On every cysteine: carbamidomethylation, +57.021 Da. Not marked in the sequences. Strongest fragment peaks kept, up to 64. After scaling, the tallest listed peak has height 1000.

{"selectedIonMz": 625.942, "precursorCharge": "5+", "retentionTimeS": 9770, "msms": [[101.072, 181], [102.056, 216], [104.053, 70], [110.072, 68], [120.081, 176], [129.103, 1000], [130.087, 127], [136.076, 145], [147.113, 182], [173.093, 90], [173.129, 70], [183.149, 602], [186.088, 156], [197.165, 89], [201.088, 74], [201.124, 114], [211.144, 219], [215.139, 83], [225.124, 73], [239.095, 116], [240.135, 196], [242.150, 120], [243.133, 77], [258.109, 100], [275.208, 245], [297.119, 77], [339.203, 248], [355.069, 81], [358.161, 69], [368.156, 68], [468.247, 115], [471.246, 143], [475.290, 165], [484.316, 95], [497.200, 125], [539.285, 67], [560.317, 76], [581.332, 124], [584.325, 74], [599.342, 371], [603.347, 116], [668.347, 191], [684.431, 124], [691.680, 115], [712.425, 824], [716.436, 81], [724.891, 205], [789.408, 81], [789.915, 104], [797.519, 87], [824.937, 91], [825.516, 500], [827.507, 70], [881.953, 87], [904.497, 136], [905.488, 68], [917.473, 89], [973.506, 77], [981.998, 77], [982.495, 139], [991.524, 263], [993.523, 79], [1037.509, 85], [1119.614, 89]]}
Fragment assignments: 101.072 [Q immonium] | 102.056 [E immonium] | 104.053 [M immonium] | 129.103 [y1-H2O] | 130.087 [y1-NH3] | 147.113 [y1] | 173.093 [internal EA-CO] | 173.129 [internal LS-CO] | 183.149 [internal LP-CO] | 186.088 [internal AN] | 201.088 [internal EA] | 201.124 [internal LS] | 211.144 [internal LP] | 215.139 [internal LE-CO] | 225.124 [internal LE-H2O] | 242.150 [internal LQ] | 243.133 [internal LE] | 258.109 [internal QE] | 275.208 [y2] | 339.203 [internal PLQ] | 358.161 [internal ELD] | 468.247 [internal PLQE] | 471.246 [internal LELD] | 475.290 [y4] | 484.316 [b4] | 539.285 [internal PLQEA] | 560.317 [y10²⁺] | 581.332 [b5-H2O] | 599.342 [b5] | 603.347 [y5] | 668.347 [y12²⁺] | 684.431 [a6] | 712.425 [b6] | 716.436 [y6] | 724.891 [y13²⁺] | 789.408 [y14²⁺] | 789.915 [y14²⁺ 13C] | 797.519 [a7] | 824.937 [y15²⁺] | 825.516 [b7] | 881.953 [y16²⁺] | 904.497 [y8] | 917.473 [y17²⁺] | 973.506 [y9-H2O] | 981.998 [y18²⁺] | 982.495 [y18²⁺ 13C] | 991.524 [y9] | 1037.509 [y19-NH3²⁺] | 1119.614 [y10]
Peptide matches:
1. KLELDILPLQEANAELSEKSGMLQAEKK, 99%
PTMs: none; Monoisotopic mass: 3124.6690 Da; Explained intensity: 85%; Cleavages seen: 19 of 27; Source protein: Nucleoprotein TPR (TPR, P12270); Location: 1299-1326; Residues the ladder does not order: K1-L4, P8-Q10, S17-E18, G21-M22, A25-E26

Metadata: The sample comes from Homo sapiens. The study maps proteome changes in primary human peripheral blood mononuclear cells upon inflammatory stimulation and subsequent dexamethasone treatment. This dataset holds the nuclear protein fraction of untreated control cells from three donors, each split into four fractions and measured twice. Proteins were cut into peptides with trypsin. Dissociation method: HCD.